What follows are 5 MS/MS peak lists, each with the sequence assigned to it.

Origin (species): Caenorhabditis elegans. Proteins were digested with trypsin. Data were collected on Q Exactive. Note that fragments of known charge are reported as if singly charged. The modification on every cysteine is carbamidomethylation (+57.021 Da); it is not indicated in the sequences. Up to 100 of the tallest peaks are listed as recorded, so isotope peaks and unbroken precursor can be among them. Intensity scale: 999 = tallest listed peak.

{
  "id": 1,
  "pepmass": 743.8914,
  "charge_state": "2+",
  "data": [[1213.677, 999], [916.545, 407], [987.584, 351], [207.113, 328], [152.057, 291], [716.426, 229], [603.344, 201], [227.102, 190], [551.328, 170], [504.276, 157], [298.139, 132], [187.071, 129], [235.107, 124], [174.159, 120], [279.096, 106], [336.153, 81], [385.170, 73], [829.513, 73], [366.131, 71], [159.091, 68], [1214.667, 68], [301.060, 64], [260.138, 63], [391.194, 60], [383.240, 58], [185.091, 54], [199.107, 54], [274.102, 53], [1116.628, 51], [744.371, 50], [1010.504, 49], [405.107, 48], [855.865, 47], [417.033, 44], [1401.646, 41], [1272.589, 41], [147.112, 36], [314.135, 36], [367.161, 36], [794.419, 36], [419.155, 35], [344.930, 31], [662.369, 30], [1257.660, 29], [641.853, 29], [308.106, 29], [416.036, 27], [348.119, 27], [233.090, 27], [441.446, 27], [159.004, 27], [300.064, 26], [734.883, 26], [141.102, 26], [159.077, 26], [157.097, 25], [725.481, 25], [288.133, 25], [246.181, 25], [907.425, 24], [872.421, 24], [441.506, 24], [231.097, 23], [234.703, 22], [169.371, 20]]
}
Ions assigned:
- y3 +ESR, 391.194
- y4 +L, 504.276
- y5 +V, 603.344
- y6 +L, 716.426
- y7 +L, 829.513
- y8 +S, 916.545
- y9 +A, 987.584
- y10 +E, 1116.628
- y11 +P, 1213.677
- b2 +GE, 187.071
- b3 +S, 274.102
- y12-H2O++, 641.853
- a2, 159.077
- p-H2O++, 734.883
- SP-CO internal, 157.097
- SP internal, 185.091
- PE-CO internal, 199.107
- PE internal, 227.102
- PEA internal, 298.139
- ESP internal, 314.135
- SPEA internal, 385.170
Proposed sequence: GESPEASLLVLESR - firm, 99%
Mods: none
Molecular formula: C63H107N17O24
Bonds covered: 10 of 13
From protein: RRM domain-containing protein (CELE_W05F2.6, Q9TYT7)
Residues: 133-146

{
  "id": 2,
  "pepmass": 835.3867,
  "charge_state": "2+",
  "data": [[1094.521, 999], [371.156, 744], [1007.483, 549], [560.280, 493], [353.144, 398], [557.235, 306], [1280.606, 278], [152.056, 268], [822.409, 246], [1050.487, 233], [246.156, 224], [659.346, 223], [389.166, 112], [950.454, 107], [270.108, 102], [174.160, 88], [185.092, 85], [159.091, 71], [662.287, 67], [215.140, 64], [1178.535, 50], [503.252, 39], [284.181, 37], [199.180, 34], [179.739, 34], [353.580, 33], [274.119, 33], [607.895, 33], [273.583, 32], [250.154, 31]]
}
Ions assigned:
- y2 +AR, 246.156
- y7, 822.409
- y8 +Q, 950.454
- y9 +G, 1007.483
- y11 +CI, 1280.606
Proposed sequence: EM(ox)LCIGQNGEYIAR - good, 90%
Mods: oxidation on M2
Molecular formula: C69H112N20O24S2
Bonds covered: 5 of 13
From protein: BTB domain-containing protein (C18E9.8, Q18097)
Residues: 383-396

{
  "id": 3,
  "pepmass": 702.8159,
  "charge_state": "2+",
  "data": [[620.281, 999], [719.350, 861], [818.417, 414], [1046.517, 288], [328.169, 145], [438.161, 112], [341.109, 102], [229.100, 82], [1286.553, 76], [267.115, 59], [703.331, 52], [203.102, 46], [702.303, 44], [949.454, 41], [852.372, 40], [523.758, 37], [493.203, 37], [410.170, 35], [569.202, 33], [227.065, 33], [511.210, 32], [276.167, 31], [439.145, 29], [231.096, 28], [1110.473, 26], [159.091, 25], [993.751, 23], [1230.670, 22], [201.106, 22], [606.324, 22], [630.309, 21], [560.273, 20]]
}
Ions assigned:
- y5, 620.281
- y6 +V, 719.350
- y7 +V, 818.417
- y8 +M, 949.454
- y9 +P, 1046.517
- y9++, 523.758
- b2-H2O, 227.065
- b3-H2O, 341.109
- b4-H2O, 438.161
- b4-NH3, 439.145
- b5-H2O, 569.202
- PM-CO internal, 201.106
- PM internal, 229.100
- PMV internal, 328.169
Proposed sequence: EDNPMVVPTCSR - good, 90%
Mods: only the fixed ones
Molecular formula: C56H93N17O21S2
Bonds covered: 5 of 11
From protein: Valine--tRNA ligase (glp-4, Q9U1Q4)
Residues: 436-447

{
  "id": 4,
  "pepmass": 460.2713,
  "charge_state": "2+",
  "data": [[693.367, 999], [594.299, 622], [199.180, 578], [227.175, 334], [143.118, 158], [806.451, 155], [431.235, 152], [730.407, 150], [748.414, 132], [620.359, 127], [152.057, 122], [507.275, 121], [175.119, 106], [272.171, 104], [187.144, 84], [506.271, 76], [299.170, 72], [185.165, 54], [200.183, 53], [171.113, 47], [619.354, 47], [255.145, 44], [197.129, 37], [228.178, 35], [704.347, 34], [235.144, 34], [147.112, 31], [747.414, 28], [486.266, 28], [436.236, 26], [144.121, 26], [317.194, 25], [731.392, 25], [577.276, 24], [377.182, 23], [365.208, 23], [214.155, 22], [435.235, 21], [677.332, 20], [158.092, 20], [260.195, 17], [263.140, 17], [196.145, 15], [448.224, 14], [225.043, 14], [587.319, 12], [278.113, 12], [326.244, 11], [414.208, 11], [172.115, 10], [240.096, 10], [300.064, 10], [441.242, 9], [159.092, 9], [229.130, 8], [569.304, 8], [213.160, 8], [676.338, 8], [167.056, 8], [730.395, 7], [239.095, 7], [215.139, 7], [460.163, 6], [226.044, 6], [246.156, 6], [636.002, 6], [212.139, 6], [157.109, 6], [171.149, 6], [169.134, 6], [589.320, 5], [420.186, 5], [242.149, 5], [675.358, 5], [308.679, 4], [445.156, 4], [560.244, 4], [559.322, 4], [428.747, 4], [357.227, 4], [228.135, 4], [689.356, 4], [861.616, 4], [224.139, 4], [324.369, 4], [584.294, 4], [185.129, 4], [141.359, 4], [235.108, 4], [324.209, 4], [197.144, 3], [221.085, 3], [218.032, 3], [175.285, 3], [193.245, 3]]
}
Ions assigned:
- y1 +R, 175.119
- y2 +A, 246.156
- y3 +A, 317.194
- y4 +N, 431.235
- y5 +Y, 594.299
- y6 +V, 693.367
- y7 +L, 806.451
- b2 +LL, 227.175
- b3 +V, 326.244
- y1-H2O, 157.109
- y1-NH3, 158.092
- y2-NH3, 229.130
- y4-NH3, 414.208
- y5-NH3, 577.276
- y6-NH3, 676.338
- a2, 199.180
- LV-CO internal, 185.165
- LV internal, 213.160
- VY-CO internal, 235.144
- VY internal, 263.140
- YN internal, 278.113
- VYN internal, 377.182
- YNAA internal, 420.186
- a2 M+1, 200.183
- b2 M+1, 228.178
Proposed sequence: LLVYNAAR - firm, 99%
Mods: none
Molecular formula: C42H70N12O11
Bonds covered: 7 of 7

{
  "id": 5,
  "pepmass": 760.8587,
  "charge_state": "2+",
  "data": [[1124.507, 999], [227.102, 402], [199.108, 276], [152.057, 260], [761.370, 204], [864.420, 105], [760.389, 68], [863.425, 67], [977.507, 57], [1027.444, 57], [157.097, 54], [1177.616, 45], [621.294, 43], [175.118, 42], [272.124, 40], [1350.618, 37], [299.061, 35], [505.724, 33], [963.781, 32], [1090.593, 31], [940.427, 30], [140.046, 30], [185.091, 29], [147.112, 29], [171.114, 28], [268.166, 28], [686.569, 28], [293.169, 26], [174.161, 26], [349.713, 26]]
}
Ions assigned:
- y1 +K, 147.112
- y8, 940.427
- y9 +S, 1027.444
- y10 +P, 1124.507
- y12 +PE, 1350.618
- b2 +GL, 171.114
- b3 +P, 268.166
- y9-NH3++, 505.724
- PS-CO internal, 157.097
- PS internal, 185.091
- PE-CO internal, 199.108
- PE internal, 227.102
- PSS internal, 272.124
Proposed sequence: GLPEPSSEYDDAIK - good, 90%
Mods: none
Molecular formula: C66H101N15O26
Bonds covered: 6 of 13
From protein: ABC1 atypical kinase-like domain-containing protein (CELE_D2023.6, O17735)
Residues: 65-78